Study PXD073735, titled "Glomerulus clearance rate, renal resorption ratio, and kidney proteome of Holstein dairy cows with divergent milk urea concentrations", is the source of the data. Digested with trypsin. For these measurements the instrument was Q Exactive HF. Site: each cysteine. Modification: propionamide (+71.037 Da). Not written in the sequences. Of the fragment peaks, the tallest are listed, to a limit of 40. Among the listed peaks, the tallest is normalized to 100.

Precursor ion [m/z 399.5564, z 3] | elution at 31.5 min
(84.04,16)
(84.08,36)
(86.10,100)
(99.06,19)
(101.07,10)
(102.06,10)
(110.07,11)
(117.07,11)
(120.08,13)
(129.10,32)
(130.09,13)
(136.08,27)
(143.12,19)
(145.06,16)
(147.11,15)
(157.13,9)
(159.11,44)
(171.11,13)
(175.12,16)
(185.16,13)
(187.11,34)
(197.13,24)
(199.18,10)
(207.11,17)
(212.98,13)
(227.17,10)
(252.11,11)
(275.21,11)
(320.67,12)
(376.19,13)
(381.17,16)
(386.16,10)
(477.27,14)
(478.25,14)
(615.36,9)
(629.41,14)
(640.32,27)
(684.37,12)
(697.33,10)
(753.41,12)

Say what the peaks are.
y1: 147.11
y2: 275.21
y4: 477.27
y5: 640.32
y5^2: 320.67
y6: 753.41
b2: 145.06
y1-18: 129.10
y1-17: 130.09
y3-17^2: 187.11
a2: 117.07
immonium K-17: 84.08
immonium L/I: 86.10
immonium Y: 136.08

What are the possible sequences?
GSSVLLYSDKK
Est. probability: 0.99
Not ruled out: none

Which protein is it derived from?
sphinganine-1-phosphate aldolase (SGPL1, A0A3Q1LM94), residues 390 to 400.

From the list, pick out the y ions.
y1, y2, y4, y5 and y6.